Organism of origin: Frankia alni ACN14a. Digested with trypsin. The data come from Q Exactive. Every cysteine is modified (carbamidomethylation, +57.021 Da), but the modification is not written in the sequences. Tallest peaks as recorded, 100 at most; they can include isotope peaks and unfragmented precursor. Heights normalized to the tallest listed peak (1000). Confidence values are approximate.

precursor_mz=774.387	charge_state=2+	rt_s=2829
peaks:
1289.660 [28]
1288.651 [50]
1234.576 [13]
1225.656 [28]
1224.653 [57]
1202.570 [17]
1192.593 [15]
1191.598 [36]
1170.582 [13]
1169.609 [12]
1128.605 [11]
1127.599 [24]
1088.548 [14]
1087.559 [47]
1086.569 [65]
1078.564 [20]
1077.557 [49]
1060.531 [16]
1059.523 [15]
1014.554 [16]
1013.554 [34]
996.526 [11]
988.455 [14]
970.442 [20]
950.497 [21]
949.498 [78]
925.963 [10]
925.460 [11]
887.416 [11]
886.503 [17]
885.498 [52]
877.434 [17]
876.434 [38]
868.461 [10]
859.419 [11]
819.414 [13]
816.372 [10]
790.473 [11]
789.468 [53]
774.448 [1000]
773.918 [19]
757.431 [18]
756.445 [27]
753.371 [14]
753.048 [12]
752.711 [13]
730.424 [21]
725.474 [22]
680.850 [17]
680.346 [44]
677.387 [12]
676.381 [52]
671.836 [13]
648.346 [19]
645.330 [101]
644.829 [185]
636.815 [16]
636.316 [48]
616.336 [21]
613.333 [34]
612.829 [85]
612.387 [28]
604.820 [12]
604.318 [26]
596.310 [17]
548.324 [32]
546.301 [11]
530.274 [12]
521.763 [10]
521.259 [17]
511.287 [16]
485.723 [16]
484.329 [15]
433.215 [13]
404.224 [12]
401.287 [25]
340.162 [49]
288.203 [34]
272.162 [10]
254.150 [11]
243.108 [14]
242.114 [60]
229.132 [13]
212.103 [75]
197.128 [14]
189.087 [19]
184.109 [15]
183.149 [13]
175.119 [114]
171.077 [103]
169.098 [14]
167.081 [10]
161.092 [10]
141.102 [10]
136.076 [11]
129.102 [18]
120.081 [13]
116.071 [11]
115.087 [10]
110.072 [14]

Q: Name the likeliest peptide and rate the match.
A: {"STAPNQCLQM[Oxidation]LLR": 0.99}

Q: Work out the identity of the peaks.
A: 141.102 int AP-CO, 161.092 a2, 169.098 int AP, 171.077 b2-H2O, 175.119 y1, 184.109 int PN-CO, 189.087 b2, 212.103 int PN, 242.114 b3-H2O, 243.108 int NQ, 288.203 y2, 340.162 int PNQ, 401.287 y3, 548.324 y4, 612.387 y5-CH4SO, 612.829 y10-CH4SO²⁺, 613.333 y10-CH4SO²⁺ M+1, 636.316 y10-NH3²⁺, 636.815 y10-NH3²⁺ M+1, 644.829 y10²⁺, 645.330 y10²⁺ M+1, 648.346 y11-CH4SO²⁺, 671.836 y11-NH3²⁺, 676.381 y5, 677.387 y5 M+1, 680.346 y11²⁺, 680.850 y11²⁺ M+1, 789.468 y6, 790.473 y6 M+1, 885.498 y7-CH4SO, 886.503 y7-CH4SO M+1, 949.498 y7, 950.497 y7 M+1, 1013.554 y8-CH4SO, 1014.554 y8-CH4SO M+1, 1060.531 y8-NH3, 1077.557 y8, 1078.564 y8 M+1, 1127.599 y9-CH4SO, 1128.605 y9-CH4SO M+1, 1191.598 y9, 1192.593 y9 M+1, 1224.653 y10-CH4SO, 1225.656 y10-CH4SO M+1, 1288.651 y10, 1289.660 y10 M+1

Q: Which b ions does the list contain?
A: b2.

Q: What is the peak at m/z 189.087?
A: m/z 189.087 is b2: the first 2 residues (ST), charge 1+.

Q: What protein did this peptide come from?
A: Pyruvate carboxylase (FRAAL0680, Q0RSV0), residues 637 to 649.

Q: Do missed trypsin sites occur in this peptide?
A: Zero.